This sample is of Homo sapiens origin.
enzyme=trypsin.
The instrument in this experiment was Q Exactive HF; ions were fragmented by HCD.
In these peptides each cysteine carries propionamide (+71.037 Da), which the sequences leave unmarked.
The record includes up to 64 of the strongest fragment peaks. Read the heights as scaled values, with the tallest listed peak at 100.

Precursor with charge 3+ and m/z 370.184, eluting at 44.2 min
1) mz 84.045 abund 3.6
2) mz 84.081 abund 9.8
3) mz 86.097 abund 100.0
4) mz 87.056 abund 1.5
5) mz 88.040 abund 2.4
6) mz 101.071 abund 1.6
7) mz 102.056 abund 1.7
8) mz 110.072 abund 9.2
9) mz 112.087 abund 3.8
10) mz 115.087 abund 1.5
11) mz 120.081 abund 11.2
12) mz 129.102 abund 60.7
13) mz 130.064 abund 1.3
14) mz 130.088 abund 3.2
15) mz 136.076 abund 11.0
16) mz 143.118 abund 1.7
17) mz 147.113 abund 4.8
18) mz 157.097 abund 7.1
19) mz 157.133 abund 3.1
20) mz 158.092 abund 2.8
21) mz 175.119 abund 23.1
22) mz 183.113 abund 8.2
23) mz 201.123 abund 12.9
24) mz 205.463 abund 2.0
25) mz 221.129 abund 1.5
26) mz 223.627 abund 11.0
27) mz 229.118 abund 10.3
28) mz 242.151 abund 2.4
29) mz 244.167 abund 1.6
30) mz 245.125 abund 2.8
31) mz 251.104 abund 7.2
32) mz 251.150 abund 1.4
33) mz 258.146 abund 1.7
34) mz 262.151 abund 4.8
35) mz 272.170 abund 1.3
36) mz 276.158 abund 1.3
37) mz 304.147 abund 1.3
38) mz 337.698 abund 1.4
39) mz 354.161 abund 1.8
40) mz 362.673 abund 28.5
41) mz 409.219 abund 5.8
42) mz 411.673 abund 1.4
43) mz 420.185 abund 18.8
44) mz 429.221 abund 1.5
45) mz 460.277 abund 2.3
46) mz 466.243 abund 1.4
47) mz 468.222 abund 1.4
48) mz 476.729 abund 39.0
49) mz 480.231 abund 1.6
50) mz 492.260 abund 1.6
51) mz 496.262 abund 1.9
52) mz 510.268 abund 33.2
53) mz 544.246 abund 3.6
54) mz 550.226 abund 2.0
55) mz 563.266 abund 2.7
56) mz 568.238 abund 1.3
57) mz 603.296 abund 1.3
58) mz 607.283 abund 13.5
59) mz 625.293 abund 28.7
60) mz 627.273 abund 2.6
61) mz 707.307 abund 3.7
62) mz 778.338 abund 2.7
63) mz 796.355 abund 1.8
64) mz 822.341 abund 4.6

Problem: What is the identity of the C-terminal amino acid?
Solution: R, arginine.

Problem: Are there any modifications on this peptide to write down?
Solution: The answer is no.

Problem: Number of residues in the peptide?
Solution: Length: 9 residues.

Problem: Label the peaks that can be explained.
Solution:
  86.097 L/I immonium
  88.040 D immonium
  112.087 R-NH3 immonium
  129.102 a2
  136.076 Y immonium
  157.097 b2
  158.092 y1-NH3
  175.119 y1
  201.123 int(ID-CO)
  223.627 y3++
  229.118 int(ID)
  354.161 y5-NH3++
  362.673 y5++
  411.673 y6-NH3++
  420.185 y6++
  429.221 y3-NH3
  476.729 y7++
  544.246 y4-NH3
  550.226 int(DYDR)
  707.307 y5-NH3
  822.341 y6-NH3

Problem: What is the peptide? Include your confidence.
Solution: GVIDYDRDR - almost certain, 99%

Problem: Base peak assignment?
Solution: At m/z 86.097 the ion is L/I immonium, which denotes the immonium ion of leucine or isoleucine.

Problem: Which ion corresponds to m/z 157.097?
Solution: The annotation at m/z 157.097 is b2, which stands for the first 2 residues (GV), charge 1+.

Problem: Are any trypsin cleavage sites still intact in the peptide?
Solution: 1 skipped, after R7.

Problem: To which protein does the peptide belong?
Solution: YLP motif-containing protein 1 (YLPM1, P49750), residues 1724 to 1732.